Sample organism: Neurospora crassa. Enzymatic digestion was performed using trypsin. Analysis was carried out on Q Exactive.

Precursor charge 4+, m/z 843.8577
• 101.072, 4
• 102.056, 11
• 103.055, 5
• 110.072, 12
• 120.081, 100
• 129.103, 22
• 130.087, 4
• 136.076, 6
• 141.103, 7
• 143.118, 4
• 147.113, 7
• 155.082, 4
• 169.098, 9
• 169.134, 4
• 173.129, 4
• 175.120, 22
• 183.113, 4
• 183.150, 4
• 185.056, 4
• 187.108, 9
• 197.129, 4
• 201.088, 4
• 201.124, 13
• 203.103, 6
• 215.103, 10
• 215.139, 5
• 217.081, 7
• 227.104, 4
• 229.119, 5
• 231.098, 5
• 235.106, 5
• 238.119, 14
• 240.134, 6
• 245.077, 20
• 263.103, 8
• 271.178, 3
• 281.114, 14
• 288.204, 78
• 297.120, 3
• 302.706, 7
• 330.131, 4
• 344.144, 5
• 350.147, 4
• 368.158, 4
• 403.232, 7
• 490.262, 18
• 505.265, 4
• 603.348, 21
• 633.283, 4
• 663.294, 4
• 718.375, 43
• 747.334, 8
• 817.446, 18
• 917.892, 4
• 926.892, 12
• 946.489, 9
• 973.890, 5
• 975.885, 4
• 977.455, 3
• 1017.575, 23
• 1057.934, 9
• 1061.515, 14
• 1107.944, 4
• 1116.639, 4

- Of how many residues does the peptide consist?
  Peptide length = 28 residues.

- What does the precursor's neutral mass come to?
  Multiplying (m/z − 1.00728) by 4 gives a neutral mass of 3371.402 Da.

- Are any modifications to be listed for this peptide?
  Yes. Modification entry: phosphorylation on S3.

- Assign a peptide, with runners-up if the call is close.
  APS(+79.97)FDHLRDEDLDEDDFDVDEVDISDIR, very strong, 99%

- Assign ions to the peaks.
  Imm-F 120.081; y2 288.204; y6 718.375; y1 175.120; y5 603.348; internal DE 245.077; y7 817.446; y4 490.262; y9 1061.515; b3-H3PO4 238.119; internal IS 201.124; Imm-H 110.072; b16-H3PO4++ 926.892; Imm-E 102.056; internal DV 215.103; y8 946.489; b18-H3PO4++ 1057.934; internal DV-CO 187.108; b2 169.098; b13-H3PO4++ 747.334; internal FD 263.103; internal DE-CO 217.081; y3 403.232; a2 141.103; internal DL 229.119; internal DLD 344.144; internal IS-CO 173.129; internal DVD 330.131; b16++ 975.885; b11-H3PO4++ 633.283; internal IS-H2O 183.113; y2-NH3 271.178

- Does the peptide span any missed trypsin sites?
  The count is 1, after R8.

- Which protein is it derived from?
  Eukaryotic translation initiation factor 3 subunit B (prt-1, Q7S464), residues 2 to 29.